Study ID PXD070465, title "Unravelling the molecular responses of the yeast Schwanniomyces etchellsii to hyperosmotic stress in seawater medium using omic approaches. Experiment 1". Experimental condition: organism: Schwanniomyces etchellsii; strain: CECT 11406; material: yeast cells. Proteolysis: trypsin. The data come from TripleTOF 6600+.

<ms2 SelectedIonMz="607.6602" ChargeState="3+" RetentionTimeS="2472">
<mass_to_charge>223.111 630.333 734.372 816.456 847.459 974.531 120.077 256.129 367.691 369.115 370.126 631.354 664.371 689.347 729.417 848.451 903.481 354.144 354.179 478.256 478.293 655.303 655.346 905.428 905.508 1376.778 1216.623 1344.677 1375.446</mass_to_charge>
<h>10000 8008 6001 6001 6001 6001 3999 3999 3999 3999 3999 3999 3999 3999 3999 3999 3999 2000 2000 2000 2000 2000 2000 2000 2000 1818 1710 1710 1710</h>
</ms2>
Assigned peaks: 630.333 [y6] | 729.417 [y7] | 816.456 [y8] | 903.481 [y9] | 974.531 [y10] | 1216.623 [y12] | 1344.677 [y13] | 734.372 [b6] | 847.459 [b7] | 223.111 [a2] | 256.129 [int ASP]
Assignment: SYILQEIASSVLDASPK
Certainty: 0.99
Alternative assignments: none
PTMs: none | Calculated monoisotopic mass: 1819.9567 Da | Precursor error: +1.1 ppm | Matched intensity: 53% | Backbone bonds with an ion: 8 of 16 | Order not fixed by the main ion series: S1-L4, L12-K17